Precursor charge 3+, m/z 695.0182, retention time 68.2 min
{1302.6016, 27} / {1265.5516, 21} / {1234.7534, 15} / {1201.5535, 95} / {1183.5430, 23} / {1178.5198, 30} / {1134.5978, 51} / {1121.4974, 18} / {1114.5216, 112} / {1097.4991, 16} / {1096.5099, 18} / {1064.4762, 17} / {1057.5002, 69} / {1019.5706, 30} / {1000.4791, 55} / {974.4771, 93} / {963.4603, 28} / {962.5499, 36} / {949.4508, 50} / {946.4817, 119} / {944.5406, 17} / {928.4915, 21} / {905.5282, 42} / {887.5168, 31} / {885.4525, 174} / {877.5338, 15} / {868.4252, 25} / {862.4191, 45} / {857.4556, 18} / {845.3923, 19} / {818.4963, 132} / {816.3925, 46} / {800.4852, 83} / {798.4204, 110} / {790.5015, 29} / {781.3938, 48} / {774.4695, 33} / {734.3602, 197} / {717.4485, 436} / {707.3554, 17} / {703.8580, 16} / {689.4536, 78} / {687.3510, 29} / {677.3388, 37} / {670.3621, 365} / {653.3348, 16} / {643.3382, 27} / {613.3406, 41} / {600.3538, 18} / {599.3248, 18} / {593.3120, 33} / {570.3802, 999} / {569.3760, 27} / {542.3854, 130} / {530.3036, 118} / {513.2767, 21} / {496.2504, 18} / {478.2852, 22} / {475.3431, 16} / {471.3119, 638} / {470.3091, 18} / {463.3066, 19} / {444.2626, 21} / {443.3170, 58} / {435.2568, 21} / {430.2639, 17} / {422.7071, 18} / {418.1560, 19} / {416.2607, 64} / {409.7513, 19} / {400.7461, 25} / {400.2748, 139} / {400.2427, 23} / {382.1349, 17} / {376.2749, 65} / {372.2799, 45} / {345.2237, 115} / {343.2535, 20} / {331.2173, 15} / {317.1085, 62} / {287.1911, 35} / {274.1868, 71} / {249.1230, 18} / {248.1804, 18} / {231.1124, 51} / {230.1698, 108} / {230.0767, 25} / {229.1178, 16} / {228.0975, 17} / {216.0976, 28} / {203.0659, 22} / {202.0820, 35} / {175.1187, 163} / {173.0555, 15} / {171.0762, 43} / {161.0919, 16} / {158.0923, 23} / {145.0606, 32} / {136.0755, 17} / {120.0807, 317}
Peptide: (tmt)-GLAVFTSGGDSQGM(ox)NAAVR
Assignment confidence: firm
Error: -1.9 ppm; Stretches of unproven order: none
Identified fragments: 120.0807 = F immonium, 145.0606 = int. SG, 158.0923 = y1-NH3, 173.0555 = int. GD, 175.1187 = y1, 202.0820 = int. SGG, 203.0659 = int. DS, 216.0976 = int. SQ, 230.0767 = int. GGD, 230.1698 = tag ion, 231.1124 = int. FT-H2O, 249.1230 = int. FT, 274.1868 = y2, 287.1911 = b1, 317.1085 = int. SGGD, 345.2237 = y3, 372.2799 = a2, 400.2748 = b2, 416.2607 = y4, 443.3170 = a3, 471.3119 = b3, 513.2767 = y5-NH3, 530.3036 = y5, 542.3854 = a4, 570.3802 = b4, 613.3406 = y6-CH4SO, 670.3621 = y7-CH4SO, 677.3388 = y6, 689.4536 = a5, 717.4485 = b5, 734.3602 = y7, 790.5015 = a6, 798.4204 = y8-CH4SO, 800.4852 = b6-H2O, 818.4963 = b6, 845.3923 = y8-NH3, 862.4191 = y8, 877.5338 = a7, 885.4525 = y9-CH4SO, 887.5168 = b7-H2O, 905.5282 = b7, 944.5406 = b8-H2O, 949.4508 = y9, 962.5499 = b8, 1000.4791 = y10-CH4SO, 1019.5706 = b9, 1057.5002 = y11-CH4SO, 1064.4762 = y10, 1114.5216 = y12-CH4SO, 1121.4974 = y11, 1134.5978 = b10, 1178.5198 = y12, 1201.5535 = y13-CH4SO, 1265.5516 = y13, 1302.6016 = y14-CH4SO

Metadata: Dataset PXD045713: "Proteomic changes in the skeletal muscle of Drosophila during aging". Sample: Drosophila melanogaster. Experimental condition: run type: fraction series; strain: w1118; material: thorax (skeletal muscle), male; mixed conditions: age 1 week and 8 weeks; fraction: 2. For digestion, trypsin was used. These are HCD spectra acquired on Orbitrap Fusion.